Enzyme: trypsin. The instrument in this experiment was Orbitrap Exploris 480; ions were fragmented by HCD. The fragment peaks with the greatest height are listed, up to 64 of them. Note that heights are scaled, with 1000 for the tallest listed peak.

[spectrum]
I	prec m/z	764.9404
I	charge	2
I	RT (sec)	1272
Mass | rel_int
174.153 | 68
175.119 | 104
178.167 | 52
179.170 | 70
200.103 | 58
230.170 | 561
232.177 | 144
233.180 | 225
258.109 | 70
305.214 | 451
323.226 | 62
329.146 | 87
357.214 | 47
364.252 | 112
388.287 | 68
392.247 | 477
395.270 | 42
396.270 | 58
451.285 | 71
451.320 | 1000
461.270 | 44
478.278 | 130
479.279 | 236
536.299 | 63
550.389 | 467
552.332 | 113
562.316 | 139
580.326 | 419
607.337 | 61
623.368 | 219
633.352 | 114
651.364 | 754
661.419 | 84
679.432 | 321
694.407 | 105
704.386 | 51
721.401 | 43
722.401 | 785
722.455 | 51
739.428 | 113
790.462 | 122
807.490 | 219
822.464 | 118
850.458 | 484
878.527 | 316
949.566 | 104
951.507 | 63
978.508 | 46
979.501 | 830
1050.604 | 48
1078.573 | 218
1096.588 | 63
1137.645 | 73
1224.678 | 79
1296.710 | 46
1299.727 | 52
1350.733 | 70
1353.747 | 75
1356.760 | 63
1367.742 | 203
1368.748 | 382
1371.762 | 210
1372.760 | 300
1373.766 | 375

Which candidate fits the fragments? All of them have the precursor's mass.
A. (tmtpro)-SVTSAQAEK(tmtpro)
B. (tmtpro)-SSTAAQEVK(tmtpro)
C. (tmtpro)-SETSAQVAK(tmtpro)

The peptide is (tmtpro)-SSTAAQEVK(tmtpro) (B). b and y ions matched in the spectrum: 4 for A, 16 for B and 4 for C.

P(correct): 0.99
Annotation:
200.103 AQ internal
258.109 QE internal
305.214 whole tag
329.146 AQE internal
364.252 a1
392.247 b1
451.285 a2
451.320 y1
461.270 b2-18
479.279 b2
550.389 y2
552.332 a3
562.316 b3-18
580.326 b3
623.368 a4
633.352 b4-18
651.364 b4
661.419 y3-18
679.432 y3
694.407 a5
704.386 b5-18
722.401 b5
790.462 y4-17
807.490 y4
822.464 a6
850.458 b6
878.527 y5
949.566 y6
951.507 a7
979.501 b7
1050.604 y7
1078.573 b8
1137.645 y8